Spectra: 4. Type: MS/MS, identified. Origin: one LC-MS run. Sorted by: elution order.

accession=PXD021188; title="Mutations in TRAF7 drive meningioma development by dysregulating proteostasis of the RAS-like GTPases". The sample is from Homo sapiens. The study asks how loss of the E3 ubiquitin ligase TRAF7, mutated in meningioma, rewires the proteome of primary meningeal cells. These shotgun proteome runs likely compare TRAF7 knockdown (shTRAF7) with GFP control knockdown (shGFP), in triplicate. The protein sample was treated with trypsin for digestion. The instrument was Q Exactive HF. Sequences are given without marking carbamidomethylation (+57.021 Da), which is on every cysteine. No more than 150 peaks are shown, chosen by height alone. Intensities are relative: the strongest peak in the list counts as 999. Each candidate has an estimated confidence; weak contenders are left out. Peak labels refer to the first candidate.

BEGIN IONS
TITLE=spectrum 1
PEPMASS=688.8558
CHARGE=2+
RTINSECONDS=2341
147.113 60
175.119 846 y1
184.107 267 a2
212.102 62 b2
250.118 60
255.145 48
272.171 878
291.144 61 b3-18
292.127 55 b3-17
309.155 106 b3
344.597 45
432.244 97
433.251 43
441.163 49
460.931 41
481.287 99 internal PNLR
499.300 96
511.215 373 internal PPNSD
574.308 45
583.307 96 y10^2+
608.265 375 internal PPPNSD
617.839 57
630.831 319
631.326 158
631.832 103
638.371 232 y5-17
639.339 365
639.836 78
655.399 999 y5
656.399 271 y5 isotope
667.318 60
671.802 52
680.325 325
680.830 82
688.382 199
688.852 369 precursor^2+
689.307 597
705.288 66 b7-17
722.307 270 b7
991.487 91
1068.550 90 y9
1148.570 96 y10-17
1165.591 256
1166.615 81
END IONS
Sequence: NPPPNSDPNLRR (prob. 0.90)
Formula: C57H93N21O19
Mass error: +1.0 ppm
Explained intensity: 52%
Bond coverage: 4 of 11
Order not shown by the fragments: N1-P2, P4-D7, P8-R11

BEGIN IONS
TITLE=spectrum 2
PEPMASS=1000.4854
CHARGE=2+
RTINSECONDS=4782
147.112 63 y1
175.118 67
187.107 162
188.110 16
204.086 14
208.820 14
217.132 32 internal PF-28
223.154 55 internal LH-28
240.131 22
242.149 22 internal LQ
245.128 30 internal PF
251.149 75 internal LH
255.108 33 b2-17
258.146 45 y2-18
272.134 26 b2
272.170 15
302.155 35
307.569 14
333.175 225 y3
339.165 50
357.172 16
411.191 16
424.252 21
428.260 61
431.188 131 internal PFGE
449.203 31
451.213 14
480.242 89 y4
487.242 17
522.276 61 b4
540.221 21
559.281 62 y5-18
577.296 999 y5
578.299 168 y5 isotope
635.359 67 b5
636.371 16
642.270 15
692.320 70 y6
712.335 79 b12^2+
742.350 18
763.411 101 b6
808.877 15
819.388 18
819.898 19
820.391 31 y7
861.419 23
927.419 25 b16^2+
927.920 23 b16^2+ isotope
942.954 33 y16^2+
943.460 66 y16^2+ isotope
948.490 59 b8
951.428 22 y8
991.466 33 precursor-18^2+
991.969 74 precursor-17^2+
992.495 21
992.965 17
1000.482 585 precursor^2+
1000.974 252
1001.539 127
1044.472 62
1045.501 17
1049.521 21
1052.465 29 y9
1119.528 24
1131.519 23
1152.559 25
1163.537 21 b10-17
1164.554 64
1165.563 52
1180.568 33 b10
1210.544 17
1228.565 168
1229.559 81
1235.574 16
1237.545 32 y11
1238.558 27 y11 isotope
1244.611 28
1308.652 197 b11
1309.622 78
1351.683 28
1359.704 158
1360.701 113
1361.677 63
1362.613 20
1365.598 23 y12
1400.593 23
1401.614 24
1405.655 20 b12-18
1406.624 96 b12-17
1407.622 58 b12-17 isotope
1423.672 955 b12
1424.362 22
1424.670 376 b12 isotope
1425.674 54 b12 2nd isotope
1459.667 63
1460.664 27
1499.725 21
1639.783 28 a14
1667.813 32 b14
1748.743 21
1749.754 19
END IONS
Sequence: DRLHLQGQTMQDPFGEK (prob. 0.99)
Formula: C85H134N26O28S
Mass error: -1.0 ppm
Explained intensity: 69%
Bond coverage: 13 of 16
Order not shown by the fragments: L3-H4, G7-Q8, G15-E16

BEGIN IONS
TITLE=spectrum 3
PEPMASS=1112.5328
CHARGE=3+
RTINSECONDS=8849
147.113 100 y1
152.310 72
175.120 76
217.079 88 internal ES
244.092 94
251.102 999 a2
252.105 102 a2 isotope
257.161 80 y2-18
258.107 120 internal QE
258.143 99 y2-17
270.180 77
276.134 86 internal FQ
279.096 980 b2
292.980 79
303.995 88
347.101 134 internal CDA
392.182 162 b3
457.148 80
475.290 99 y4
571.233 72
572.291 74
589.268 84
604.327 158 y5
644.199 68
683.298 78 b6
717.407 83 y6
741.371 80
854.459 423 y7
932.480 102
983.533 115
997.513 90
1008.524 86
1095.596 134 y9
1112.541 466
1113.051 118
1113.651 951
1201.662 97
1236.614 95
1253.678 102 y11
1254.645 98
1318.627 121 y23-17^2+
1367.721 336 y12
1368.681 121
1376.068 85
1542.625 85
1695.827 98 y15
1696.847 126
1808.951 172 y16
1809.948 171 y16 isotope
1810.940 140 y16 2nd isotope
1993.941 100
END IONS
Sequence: DYLSGFQEQCDAILNDVNSALQHLESLQK (prob. 0.90)
Formula: C143H223N39O51S
Mass error: -0.3 ppm
Explained intensity: 58%
Bond coverage: 13 of 28
Order not shown by the fragments: D1-Y2, S4-F6, Q7-I13, N15-V17, S19-A20, L21-Q22, S26-Q28

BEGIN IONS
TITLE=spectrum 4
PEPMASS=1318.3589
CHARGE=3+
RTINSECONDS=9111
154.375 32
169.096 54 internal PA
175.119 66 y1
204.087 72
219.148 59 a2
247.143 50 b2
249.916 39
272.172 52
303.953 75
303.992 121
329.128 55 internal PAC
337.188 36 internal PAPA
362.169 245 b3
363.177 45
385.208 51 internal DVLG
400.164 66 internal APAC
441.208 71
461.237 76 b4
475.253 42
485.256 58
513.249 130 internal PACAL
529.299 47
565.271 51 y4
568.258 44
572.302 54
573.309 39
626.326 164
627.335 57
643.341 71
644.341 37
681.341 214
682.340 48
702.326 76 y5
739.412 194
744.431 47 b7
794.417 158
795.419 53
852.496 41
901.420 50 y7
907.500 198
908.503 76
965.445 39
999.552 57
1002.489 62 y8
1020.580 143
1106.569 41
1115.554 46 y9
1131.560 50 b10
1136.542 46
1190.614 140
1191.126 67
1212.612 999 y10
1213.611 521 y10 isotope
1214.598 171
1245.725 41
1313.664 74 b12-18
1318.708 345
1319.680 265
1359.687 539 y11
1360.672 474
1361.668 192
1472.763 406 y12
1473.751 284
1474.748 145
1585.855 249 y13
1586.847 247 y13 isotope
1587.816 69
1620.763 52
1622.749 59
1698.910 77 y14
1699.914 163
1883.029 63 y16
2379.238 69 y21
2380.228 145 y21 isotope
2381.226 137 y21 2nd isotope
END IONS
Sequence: FVDVLGLEEESLGSVPAPACALLLLFPLTAQHENFR (prob. 0.99)
Formula: C181H282N44O53S
Mass error: +2.6 ppm
Explained intensity: 49%
Bond coverage: 18 of 35
Order not shown by the fragments: F1-V2, L5-L7, S11-V15, P16-C20, A21-L22, A30-Q31, E33-F35